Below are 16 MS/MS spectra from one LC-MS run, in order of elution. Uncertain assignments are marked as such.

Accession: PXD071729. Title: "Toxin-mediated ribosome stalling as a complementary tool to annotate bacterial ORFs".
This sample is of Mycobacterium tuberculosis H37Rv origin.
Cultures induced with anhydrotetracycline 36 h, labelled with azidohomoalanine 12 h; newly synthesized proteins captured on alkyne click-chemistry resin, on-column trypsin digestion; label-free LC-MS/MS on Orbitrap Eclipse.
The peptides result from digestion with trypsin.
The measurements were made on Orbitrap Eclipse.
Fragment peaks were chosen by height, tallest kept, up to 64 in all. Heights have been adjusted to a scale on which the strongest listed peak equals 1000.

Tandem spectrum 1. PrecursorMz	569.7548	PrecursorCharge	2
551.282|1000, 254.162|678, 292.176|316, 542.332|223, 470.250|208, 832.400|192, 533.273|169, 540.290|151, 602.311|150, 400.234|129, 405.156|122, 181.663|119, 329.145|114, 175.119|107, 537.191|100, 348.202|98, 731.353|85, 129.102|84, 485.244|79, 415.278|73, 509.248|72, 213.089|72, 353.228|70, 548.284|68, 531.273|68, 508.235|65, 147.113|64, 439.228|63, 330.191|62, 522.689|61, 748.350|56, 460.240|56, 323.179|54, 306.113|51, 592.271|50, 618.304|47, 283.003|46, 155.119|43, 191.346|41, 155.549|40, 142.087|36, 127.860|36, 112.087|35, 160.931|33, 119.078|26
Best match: SAM[+15.9949]TEAMPQR with an M+1 precursor (0.90)
Peak annotations: {"112.09": "imm(R-NH3)", "175.12": "y1", "306.11": "b3", "400.23": "y3", "531.27": "y4", "602.31": "y5", "731.35": "y6", "832.40": "y7"}

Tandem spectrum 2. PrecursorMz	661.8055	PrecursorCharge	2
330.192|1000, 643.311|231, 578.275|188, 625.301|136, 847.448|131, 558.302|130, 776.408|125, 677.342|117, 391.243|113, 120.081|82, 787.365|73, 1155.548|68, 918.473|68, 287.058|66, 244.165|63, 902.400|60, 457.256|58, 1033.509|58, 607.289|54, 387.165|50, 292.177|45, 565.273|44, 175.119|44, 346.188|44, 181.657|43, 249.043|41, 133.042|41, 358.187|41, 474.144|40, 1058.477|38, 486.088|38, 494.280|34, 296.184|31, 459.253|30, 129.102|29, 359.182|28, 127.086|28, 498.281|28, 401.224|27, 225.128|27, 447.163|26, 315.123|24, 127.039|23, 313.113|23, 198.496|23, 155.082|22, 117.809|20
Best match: AGC[+57.0215]DAAVTQC[+57.0215]LR with an M+1 precursor (0.90)
Peak annotations: {"133.04": "imm(C(cam))", "175.12": "y1", "677.34": "y5", "776.41": "y6", "847.45": "y7", "918.47": "y8", "1033.51": "y9"}

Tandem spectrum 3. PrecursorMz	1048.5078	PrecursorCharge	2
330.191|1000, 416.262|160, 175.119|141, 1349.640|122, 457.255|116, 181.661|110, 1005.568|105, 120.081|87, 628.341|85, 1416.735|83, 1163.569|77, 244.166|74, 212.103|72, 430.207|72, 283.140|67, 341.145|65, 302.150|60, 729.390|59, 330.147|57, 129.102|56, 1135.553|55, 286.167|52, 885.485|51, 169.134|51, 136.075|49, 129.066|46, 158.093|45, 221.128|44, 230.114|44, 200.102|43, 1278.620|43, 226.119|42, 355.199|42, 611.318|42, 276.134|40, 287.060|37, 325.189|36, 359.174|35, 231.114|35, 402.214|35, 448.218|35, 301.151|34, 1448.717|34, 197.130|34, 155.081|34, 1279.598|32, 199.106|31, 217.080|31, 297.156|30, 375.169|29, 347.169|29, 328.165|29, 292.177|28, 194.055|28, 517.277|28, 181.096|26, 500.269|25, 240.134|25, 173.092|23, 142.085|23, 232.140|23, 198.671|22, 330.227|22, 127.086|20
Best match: AGATFQAVADDYGVTPDQLR with an M+1 precursor (0.98)
Peak annotations: {"120.08": "imm(F)", "129.07": "b2", "136.08": "imm(Y)", "158.09": "y1-NH3", "175.12": "y1", "200.10": "b3", "212.10": "internal GAT-H2O", "230.11": "internal GAT", "283.14": "b4-H2O", "301.15": "b4", "341.15": "internal PDQ", "347.17": "internal FQA", "355.20": "internal GVTP", "416.26": "y3", "430.21": "b5-H2O", "448.22": "b5", "611.32": "y5-NH3", "628.34": "y5", "729.39": "y6", "885.49": "y8", "1163.57": "y10", "1278.62": "y11", "1349.64": "y12", "1448.72": "y13"}

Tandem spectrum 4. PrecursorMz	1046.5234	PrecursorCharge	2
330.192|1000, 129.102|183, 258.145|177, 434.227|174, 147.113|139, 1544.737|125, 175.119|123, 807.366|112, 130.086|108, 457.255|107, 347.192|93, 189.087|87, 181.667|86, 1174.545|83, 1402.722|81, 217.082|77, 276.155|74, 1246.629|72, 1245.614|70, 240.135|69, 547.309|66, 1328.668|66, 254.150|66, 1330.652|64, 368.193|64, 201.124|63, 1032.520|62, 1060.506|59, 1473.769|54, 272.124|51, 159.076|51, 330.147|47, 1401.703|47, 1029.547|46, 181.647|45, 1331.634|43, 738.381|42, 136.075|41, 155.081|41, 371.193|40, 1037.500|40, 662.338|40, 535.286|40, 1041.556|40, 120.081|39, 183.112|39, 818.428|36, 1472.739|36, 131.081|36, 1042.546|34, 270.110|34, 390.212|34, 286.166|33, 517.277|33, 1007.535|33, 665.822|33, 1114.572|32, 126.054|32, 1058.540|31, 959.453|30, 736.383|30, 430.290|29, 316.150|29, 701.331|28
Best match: SEGTEFRPGVNVGVDISAEK with an M+1 precursor (0.99)
Peak annotations: {"120.08": "imm(F)", "129.10": "y1-H2O", "130.09": "y1-NH3", "147.11": "y1", "189.09": "a2", "217.08": "b2", "254.15": "internal PGV", "258.15": "y2-H2O", "272.12": "internal GVD", "276.16": "y2", "316.15": "internal DIS", "347.19": "y3", "368.19": "internal PGVN", "371.19": "internal VGVD", "434.23": "y4", "547.31": "y5", "662.34": "y6", "665.82": "b13^2", "807.37": "b7", "818.43": "y8", "1037.50": "precursor-NH3^2", "1060.51": "b10", "1174.55": "b11", "1330.65": "b13", "1544.74": "b15"}

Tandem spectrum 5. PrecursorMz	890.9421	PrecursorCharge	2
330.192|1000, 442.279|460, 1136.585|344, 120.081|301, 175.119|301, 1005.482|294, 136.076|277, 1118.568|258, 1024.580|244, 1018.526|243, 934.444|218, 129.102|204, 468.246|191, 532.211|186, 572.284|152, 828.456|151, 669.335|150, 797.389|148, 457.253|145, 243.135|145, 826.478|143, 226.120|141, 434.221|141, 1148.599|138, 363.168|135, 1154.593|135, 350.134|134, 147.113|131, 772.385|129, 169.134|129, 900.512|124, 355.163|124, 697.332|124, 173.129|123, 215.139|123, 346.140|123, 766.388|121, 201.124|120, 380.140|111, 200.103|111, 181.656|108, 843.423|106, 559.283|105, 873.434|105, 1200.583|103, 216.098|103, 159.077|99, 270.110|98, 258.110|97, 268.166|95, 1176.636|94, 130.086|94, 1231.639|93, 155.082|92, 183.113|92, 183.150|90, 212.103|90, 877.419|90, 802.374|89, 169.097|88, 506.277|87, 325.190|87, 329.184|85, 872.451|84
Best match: QAYADILAGASLGDVC[+57.0215]R with an M+1 precursor (0.99)
Peak annotations: {"136.08": "imm(Y)", "175.12": "y1", "200.10": "b2", "216.10": "internal GAS", "329.18": "internal GASL", "346.14": "b3-NH3", "350.13": "internal YAD", "363.17": "b3", "434.22": "y3", "532.21": "b5-NH3", "877.42": "y8", "934.44": "y9", "1005.48": "y10", "1118.57": "y11", "1231.64": "b13"}

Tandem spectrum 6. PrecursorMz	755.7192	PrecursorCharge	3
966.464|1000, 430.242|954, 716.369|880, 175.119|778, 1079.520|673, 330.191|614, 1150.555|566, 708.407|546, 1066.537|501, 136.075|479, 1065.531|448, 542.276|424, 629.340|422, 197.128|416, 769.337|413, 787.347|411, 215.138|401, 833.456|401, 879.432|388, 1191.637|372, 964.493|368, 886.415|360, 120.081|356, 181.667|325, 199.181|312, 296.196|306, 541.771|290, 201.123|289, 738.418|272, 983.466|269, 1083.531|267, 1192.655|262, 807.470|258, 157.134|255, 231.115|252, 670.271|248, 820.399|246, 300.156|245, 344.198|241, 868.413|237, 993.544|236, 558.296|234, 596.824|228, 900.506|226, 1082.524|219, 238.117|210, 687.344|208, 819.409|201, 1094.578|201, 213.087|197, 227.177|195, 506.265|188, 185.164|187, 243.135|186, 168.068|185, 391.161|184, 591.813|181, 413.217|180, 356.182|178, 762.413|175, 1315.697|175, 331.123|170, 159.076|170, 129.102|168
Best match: VGDDEATVVITVVSYSAQPSAR with an M+1 precursor (0.90)
Peak annotations: {"129.10": "a2", "136.08": "imm(Y)", "175.12": "y1", "413.22": "y4-NH3", "430.24": "y4", "558.30": "y5", "629.34": "y6", "670.27": "b7-H2O", "716.37": "y7", "769.34": "b8-H2O", "787.35": "b8", "868.41": "b9-H2O", "879.43": "y8", "886.42": "b9", "966.46": "y9", "1065.53": "y10", "1066.54": "y10 13C"}

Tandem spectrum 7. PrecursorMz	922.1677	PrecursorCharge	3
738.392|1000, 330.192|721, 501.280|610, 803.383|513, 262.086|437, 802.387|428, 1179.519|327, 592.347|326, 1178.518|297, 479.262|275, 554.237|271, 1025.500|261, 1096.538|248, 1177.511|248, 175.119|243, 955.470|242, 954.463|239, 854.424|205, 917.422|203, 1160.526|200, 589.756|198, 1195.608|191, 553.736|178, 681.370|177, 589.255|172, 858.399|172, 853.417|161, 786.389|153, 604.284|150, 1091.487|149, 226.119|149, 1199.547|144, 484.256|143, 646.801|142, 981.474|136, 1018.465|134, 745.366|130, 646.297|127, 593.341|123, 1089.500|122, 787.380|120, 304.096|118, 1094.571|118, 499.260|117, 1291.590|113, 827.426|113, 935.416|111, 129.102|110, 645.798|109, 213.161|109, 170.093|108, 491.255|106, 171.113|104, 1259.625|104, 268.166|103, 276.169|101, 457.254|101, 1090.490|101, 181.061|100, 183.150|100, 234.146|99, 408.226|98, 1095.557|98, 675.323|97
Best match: PITSTTPEPGIVAVTVDYPPVNAIPSK with an M+1 precursor (0.25) or VDPAAARDALGGTPLTVRIGYGRPNAR (0.20)
Peak annotations, taking the likeliest candidate: {"129.10": "y1-H2O", "183.15": "a2", "234.15": "y2", "827.43": "b8", "981.47": "b10", "1094.57": "b11"}

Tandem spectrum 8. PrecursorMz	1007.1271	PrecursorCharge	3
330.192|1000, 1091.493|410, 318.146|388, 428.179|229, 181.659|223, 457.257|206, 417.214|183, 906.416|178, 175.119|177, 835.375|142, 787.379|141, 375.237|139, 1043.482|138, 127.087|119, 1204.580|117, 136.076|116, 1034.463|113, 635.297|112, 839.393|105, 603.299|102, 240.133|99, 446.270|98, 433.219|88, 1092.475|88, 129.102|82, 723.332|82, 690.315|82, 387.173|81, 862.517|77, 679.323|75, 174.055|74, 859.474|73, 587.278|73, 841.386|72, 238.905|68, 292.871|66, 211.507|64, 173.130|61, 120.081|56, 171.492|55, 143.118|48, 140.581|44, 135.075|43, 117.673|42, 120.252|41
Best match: VW[+31.9898]VWSPTNPGASDPAAM[+15.9949]IGQAAEAMGNSR (0.35)
Peak annotations: {"175.12": "y1", "240.13": "internal PAA", "318.15": "b2", "387.17": "internal PAAM[+15.9949]", "417.21": "b3", "428.18": "internal PGASD", "433.22": "y4", "603.30": "b4", "635.30": "y6", "690.32": "b5", "787.38": "b6", "835.38": "y8", "906.42": "y9", "1034.46": "y10", "1091.49": "y11", "1204.58": "y12"}

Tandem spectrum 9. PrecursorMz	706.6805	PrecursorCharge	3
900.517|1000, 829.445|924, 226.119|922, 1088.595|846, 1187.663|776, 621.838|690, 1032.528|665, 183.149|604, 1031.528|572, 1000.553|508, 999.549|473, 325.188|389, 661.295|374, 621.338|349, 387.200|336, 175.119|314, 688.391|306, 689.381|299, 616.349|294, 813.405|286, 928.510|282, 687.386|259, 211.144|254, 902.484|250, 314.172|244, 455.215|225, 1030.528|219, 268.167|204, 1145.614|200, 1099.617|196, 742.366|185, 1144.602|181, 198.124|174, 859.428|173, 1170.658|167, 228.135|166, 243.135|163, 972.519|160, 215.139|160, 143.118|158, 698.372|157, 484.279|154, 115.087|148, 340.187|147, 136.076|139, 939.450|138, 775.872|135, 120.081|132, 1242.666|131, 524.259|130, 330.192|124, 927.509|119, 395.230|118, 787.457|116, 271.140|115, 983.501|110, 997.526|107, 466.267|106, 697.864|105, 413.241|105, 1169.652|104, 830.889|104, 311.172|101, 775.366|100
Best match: AAVGAAQGGYGAM[+15.9949]ALAAFHPDR (0.85)
Peak annotations: {"115.09": "a2", "120.08": "imm(F)", "136.08": "imm(Y)", "175.12": "y1", "387.20": "y3", "524.26": "y4", "742.37": "y6", "775.37": "y15^2", "775.87": "y15^2 13C", "813.41": "y7", "830.89": "y16-NH3^2", "997.53": "y9"}

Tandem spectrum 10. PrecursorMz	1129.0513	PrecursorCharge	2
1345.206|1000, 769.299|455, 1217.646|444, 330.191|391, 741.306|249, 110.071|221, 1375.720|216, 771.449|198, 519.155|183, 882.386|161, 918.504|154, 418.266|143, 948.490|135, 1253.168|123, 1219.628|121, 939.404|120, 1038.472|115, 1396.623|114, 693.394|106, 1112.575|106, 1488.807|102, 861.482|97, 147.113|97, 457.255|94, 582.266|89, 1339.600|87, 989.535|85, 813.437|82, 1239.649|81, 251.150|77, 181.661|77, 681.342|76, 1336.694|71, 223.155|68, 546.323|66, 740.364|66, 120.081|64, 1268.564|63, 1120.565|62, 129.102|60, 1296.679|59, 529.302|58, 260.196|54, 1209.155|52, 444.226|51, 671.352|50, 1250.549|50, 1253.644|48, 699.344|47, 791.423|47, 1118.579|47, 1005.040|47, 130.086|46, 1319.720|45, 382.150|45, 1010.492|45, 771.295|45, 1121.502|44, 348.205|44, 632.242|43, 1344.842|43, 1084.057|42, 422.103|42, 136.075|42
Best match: C[+39.9949]DYPLHLGVTEAGPAFQGTIK (0.70)
Peak annotations: {"110.07": "imm(H)", "120.08": "imm(F)", "129.10": "y1-H2O", "130.09": "y1-NH3", "136.08": "imm(Y)", "147.11": "y1", "223.16": "internal LH-CO", "251.15": "internal LH", "260.20": "y2", "348.21": "internal PLH", "418.27": "y4", "422.10": "b3", "444.23": "internal PAFQ", "519.16": "b4", "529.30": "y5-NH3", "546.32": "y5", "632.24": "b5", "693.39": "y6", "741.31": "a6", "769.30": "b6", "813.44": "y16^2", "861.48": "y8", "882.39": "b7", "918.50": "y9", "939.40": "b8", "989.54": "y10", "1038.47": "b9", "1118.58": "y11", "1121.50": "b10-H2O", "1219.63": "y12", "1250.55": "b11-H2O", "1268.56": "b11", "1339.60": "b12", "1375.72": "y14", "1396.62": "b13", "1488.81": "y15"}

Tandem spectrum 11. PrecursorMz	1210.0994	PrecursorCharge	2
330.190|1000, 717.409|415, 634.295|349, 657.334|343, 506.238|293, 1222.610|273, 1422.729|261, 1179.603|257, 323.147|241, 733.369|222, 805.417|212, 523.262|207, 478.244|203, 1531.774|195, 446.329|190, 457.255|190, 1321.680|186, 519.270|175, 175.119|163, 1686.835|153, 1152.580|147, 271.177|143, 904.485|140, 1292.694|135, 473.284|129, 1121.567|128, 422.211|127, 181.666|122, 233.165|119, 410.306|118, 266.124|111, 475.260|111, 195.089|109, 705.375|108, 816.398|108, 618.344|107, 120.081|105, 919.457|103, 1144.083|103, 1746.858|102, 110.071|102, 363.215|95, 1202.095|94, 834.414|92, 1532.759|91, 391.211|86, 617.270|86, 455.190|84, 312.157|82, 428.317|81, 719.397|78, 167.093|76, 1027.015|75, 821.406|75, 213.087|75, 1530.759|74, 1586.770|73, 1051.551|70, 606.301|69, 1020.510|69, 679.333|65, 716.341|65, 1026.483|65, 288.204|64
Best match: DPVGHQVTYTVTTTSDLMANIR (0.99)
Peak annotations: {"110.07": "imm(H)", "167.09": "internal GH-CO", "175.12": "y1", "195.09": "internal GH", "213.09": "b2", "266.12": "internal HQ", "271.18": "y2-NH3", "288.20": "y2", "312.16": "b3", "323.15": "internal GHQ", "391.21": "internal PVGH", "473.28": "y4", "478.24": "a5", "506.24": "b5", "519.27": "internal PVGHQ", "606.30": "a6", "617.27": "b6-NH3", "634.30": "b6", "716.34": "b7-NH3", "717.41": "y6", "733.37": "b7", "816.40": "b8-H2O", "834.41": "b8", "919.46": "y8", "1020.51": "y9", "1121.57": "y10", "1144.08": "y21-NH3^2", "1152.58": "y21^2", "1222.61": "y11", "1321.68": "y12", "1422.73": "y13", "1686.84": "y15"}

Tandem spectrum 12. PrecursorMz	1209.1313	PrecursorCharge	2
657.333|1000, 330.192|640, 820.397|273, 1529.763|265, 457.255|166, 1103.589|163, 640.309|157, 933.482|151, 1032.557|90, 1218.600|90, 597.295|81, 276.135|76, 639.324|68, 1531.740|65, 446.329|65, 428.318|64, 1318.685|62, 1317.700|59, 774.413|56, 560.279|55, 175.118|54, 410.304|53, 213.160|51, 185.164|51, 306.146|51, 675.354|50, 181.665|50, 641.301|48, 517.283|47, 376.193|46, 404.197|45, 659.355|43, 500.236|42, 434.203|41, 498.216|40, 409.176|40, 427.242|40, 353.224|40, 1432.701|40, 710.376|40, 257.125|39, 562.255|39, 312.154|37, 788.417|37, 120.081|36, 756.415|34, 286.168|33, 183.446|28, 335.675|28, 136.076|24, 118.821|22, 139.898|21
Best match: LVSAFQQLPDVDAVIYPPSGGSR with an M+1 precursor (0.99)
Peak annotations: {"120.08": "imm(F)", "136.08": "imm(Y)", "175.12": "y1", "185.16": "a2", "213.16": "b2", "257.13": "internal QQ", "276.14": "internal FQ", "306.15": "internal SAF", "312.15": "internal PDV", "353.22": "b4-H2O", "376.19": "y4", "404.20": "internal FQQ", "434.20": "internal SAFQ", "560.28": "y6", "639.32": "y7-H2O", "640.31": "y7-NH3", "657.33": "y7", "659.36": "y13^2", "756.42": "b7-H2O", "774.41": "b7", "820.40": "y8", "933.48": "y9", "1032.56": "y10", "1103.59": "y11", "1218.60": "y12", "1317.70": "y13", "1432.70": "y14", "1529.76": "y15"}

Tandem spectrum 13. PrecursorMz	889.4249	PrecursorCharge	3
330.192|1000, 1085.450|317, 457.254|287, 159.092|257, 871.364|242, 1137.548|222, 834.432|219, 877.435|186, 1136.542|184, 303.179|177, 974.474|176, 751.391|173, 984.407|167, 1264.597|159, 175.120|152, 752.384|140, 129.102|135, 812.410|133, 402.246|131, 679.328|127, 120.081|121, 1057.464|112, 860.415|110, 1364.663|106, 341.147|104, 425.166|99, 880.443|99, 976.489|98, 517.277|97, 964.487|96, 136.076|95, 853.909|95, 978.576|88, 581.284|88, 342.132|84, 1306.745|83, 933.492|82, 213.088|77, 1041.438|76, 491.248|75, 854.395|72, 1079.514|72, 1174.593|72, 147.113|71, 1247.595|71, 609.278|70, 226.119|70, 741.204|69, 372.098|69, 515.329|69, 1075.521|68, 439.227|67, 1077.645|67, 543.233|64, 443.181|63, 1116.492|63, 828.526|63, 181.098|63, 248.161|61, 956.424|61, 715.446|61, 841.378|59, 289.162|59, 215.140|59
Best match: M[+15.9949]ENPAGTVGEIWVQGDNVGLGYWR with an M+2 precursor (0.85)
Peak annotations: {"136.08": "imm(Y)", "159.09": "imm(W)", "175.12": "y1", "213.09": "b2-CH4SO", "226.12": "internal PAG", "581.28": "y4", "751.39": "y6", "964.49": "y8", "974.47": "y17^2", "984.41": "b10-H2O", "1079.51": "y9", "1136.54": "y10", "1137.55": "y21^2", "1247.60": "y11-NH3", "1264.60": "y11"}

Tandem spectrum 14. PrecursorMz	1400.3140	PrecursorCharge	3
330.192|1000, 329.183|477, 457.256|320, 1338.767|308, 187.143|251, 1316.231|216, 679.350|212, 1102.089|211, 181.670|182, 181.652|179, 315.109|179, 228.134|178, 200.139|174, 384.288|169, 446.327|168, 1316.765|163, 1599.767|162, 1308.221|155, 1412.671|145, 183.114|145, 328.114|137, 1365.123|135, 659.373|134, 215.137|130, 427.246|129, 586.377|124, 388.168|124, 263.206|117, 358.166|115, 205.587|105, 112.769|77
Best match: TINLC[+57.0215]APDDPIC[+57.0215]TGGGNIMAHVSYVQSGMTSQAATFAANR with an M+2 precursor (0.35) or TINLC[+57.0215]APDDPIC[+57.0215]TGGGN[+0.9840]IMAHVSYVQSGMTSQAATFAANR with an M+1 precursor (0.15) or TINLC[+57.0215]APDDPIC[+57.0215]TGGGNIMAHVSYVQ[+0.9840]SGMTSQAATFAANR with an M+1 precursor (0.05)
Peak annotations, taking the likeliest candidate: {"187.14": "a2", "215.14": "b2", "329.18": "b3", "679.35": "y6", "1412.67": "y14"}

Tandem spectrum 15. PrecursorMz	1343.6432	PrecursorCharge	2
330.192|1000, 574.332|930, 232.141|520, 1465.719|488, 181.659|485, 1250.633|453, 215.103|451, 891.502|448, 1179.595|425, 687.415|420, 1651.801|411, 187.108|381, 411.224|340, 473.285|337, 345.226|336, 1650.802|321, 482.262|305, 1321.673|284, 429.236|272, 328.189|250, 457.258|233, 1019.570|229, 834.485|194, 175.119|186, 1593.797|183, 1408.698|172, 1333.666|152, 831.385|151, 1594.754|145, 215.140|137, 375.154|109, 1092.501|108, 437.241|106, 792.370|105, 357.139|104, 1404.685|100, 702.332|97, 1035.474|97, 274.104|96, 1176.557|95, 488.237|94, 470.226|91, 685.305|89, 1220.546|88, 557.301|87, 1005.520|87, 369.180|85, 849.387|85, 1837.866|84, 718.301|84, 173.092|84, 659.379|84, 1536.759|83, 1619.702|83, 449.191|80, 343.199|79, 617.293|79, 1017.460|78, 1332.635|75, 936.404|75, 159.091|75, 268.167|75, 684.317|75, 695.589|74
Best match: DVLTASDFWGGAGSAAC[+57.0215]QGFITQLGR with an M+1 precursor (0.99)
Peak annotations: {"159.09": "imm(W)", "173.09": "internal TA", "175.12": "y1", "187.11": "a2", "215.10": "b2", "215.14": "internal LT", "232.14": "y2", "274.10": "internal ASD", "328.19": "b3", "343.20": "internal ITQ", "345.23": "y3", "375.15": "internal TASD", "411.22": "b4-H2O", "429.24": "b4", "473.29": "y4", "482.26": "b5-H2O", "557.30": "y5-NH3", "574.33": "y5", "684.32": "b7-H2O", "687.42": "y6", "702.33": "b7", "831.39": "b8-H2O", "834.49": "y7", "891.50": "y8", "1017.46": "b9-H2O", "1019.57": "y9", "1035.47": "b9", "1092.50": "b10", "1179.60": "y10", "1220.55": "b12", "1250.63": "y11", "1321.67": "y12", "1408.70": "y13", "1465.72": "y14", "1536.76": "y15", "1593.80": "y16", "1650.80": "y17", "1651.80": "y17 13C"}

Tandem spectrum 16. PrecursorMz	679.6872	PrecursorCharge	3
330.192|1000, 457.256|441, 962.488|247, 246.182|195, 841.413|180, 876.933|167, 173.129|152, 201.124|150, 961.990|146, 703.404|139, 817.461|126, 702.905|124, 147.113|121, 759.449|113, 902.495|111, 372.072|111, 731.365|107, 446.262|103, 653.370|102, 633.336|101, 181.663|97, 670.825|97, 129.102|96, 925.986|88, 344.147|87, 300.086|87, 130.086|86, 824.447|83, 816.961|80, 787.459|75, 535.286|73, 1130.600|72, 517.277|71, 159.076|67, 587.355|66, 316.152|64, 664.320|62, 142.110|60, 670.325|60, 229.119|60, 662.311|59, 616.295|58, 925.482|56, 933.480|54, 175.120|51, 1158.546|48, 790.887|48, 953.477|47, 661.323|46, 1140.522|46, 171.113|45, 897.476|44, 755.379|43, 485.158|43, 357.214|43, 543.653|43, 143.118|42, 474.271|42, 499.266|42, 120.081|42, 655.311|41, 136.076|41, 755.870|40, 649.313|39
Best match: IGLATAEDIRQWSYGEVK with an M+1 precursor (0.99)
Peak annotations: {"129.10": "y1-H2O", "130.09": "y1-NH3", "136.08": "imm(Y)", "143.12": "a2", "147.11": "y1", "171.11": "b2", "246.18": "y2", "357.21": "y3-H2O", "633.34": "y10^2", "755.38": "y12^2", "790.89": "y13^2", "841.41": "y14^2", "876.93": "y15^2", "933.48": "y16^2", "953.48": "y17-NH3^2", "961.99": "y17^2", "962.49": "y17^2 13C"}